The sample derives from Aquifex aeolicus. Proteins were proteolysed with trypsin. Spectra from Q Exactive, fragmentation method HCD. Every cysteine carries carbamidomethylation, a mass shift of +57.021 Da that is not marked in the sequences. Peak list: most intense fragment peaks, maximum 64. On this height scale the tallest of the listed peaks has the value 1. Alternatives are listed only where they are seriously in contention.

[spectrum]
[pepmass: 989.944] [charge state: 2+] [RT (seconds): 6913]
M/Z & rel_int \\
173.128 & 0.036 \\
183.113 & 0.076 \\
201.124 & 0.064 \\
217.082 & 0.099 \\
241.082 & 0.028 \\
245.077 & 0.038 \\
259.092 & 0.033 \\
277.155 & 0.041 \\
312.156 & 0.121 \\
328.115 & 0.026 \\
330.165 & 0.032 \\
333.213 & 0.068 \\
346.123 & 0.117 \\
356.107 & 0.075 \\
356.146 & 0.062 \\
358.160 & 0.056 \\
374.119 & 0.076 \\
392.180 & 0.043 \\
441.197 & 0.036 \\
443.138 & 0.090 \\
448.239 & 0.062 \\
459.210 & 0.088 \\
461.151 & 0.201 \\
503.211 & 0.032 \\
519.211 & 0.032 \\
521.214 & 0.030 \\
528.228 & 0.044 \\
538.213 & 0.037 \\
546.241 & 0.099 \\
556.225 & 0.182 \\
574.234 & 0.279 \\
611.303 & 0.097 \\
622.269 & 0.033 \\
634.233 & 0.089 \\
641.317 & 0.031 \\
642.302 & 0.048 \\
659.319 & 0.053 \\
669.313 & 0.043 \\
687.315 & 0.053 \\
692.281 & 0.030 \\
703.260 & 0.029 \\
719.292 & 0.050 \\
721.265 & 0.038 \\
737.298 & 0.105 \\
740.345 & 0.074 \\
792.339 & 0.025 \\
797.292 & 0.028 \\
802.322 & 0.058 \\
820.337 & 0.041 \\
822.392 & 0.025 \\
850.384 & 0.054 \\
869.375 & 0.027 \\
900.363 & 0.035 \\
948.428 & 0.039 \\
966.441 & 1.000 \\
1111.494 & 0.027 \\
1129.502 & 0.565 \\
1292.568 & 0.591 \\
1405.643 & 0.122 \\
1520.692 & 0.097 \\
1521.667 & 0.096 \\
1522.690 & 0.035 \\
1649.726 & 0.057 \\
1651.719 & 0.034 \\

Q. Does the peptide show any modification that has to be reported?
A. None.

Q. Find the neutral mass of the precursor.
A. 1977.873 Da [(m/z − 1.00728) × 2].

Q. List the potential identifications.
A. ISEEDIYYPEEYDSVK, 0.99

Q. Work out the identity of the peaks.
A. 966.441: y8, 1292.568: y10, 1129.502: y9, 574.234: b5, 461.151: SEED internal, 556.225: b5-H2O, 1405.643: y11, 312.156: b3-H2O, 346.123: SEE internal, 546.241: a5, 217.082: SE internal, 1520.692: y12, 611.303: y5, 634.233: PEEYD internal, 459.210: b4, 183.113: b2-H2O, 374.119: EED internal, 356.107: EED-H2O internal, 740.345: y6, 333.213: y3, 201.124: b2, 356.146: PEE internal, 448.239: y4, 1649.726: y13, 358.160: EDI internal, 850.384: b7, 659.319: a6, 687.315: b6, 392.180: DIY internal, 669.313: b6-H2O, 277.155: IY internal, 948.428: y8-H2O, 721.265: PEEYDS internal, 245.077: ED internal, 441.197: b4-H2O, 173.128: a2, 259.092: EE internal, 330.165: b3, 519.211: YPEE internal, 241.082: EE-H2O internal, 1111.494: y9-H2O, 328.115: SEE-H2O internal, 822.392: a7

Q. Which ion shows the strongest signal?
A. The ion observed at m/z 966.441 is y8. It represents the last 8 residues (PEEYDSVK), charge 1+.